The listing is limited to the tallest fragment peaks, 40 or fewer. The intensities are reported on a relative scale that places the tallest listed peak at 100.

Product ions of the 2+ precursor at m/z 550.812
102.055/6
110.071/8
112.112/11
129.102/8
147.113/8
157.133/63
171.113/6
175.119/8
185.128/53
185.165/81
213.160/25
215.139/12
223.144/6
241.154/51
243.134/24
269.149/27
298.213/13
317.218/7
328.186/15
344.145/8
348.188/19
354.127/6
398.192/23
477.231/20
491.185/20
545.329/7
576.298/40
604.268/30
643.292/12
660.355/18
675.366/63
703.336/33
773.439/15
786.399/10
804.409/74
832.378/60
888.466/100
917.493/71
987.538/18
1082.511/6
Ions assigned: y1 +K = 147.11, y3 +AV = 317.22, y5 +VE = 545.33, y6 +D = 660.36, y7 +I = 773.44, y8 +D = 888.47, y9 +V = 987.54, b2 +LV = 213.16, b3 +D = 328.19, y1-H2O = 129.10, a2 = 185.17, DID internal = 344.15, immonium E = 102.06
Matches: {"LVDIDVEAVK": "almost certain, 99%"}
Modifications: none
Theoretical neutral mass: 1099.6125 Da
Share of listed intensity explained: 29%
Backbone bonds with an ion: 7 of 9
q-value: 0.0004
Order taken from the database: V6-E7, A8-V9

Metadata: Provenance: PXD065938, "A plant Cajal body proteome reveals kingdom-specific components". The sample originates from Nicotiana benthamiana. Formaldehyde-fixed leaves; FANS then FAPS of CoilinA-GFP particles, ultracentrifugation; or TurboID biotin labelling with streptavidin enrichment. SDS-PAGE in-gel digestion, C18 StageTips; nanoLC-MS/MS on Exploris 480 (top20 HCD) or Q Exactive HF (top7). Digestion protease: trypsin. Charge deconvolution was applied to those fragments whose charge was readable.